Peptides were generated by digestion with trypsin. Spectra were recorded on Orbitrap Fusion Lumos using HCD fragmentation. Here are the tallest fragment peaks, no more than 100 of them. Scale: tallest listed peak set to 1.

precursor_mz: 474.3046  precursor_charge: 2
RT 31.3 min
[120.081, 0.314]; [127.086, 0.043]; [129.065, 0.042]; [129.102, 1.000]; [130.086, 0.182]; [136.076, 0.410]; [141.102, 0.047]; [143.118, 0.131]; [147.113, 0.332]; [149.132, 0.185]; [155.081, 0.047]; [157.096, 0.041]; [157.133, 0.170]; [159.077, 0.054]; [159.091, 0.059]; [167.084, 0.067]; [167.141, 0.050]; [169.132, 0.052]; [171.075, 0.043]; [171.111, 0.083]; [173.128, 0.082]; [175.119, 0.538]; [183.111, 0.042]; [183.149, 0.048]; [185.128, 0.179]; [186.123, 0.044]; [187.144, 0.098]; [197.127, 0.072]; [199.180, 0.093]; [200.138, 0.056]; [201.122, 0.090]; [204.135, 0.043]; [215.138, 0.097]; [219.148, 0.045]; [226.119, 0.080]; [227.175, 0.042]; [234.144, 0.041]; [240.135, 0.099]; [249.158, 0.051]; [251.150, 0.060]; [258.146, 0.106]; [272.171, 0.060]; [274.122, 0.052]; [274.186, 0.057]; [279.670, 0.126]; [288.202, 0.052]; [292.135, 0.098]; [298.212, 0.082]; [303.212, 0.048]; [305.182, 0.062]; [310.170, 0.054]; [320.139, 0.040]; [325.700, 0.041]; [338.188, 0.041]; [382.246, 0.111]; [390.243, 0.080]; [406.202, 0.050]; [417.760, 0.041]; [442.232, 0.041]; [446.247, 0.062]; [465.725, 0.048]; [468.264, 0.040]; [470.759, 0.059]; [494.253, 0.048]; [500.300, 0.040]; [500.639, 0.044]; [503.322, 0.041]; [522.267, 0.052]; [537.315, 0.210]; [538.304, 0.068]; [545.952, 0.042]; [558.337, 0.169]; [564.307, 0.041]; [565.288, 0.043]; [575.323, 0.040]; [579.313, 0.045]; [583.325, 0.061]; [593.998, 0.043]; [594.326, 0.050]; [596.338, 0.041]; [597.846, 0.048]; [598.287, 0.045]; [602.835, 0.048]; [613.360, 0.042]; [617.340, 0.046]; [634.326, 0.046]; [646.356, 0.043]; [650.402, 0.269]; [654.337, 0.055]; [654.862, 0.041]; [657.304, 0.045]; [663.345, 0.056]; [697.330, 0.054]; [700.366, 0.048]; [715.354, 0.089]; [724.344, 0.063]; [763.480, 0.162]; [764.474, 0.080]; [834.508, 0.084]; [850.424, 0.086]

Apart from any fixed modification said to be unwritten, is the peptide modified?
No, there is none to report.

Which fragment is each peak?
136.076	imm. Y
157.133	a2
175.119	y1
185.128	b2
298.212	b3
303.212	y2
325.700	y5²⁺
382.246	y6²⁺
417.760	y7²⁺
537.315	y4
650.402	y5
763.480	y6
834.508	y7

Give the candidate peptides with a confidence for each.
LAILYAKR (firm, 99%)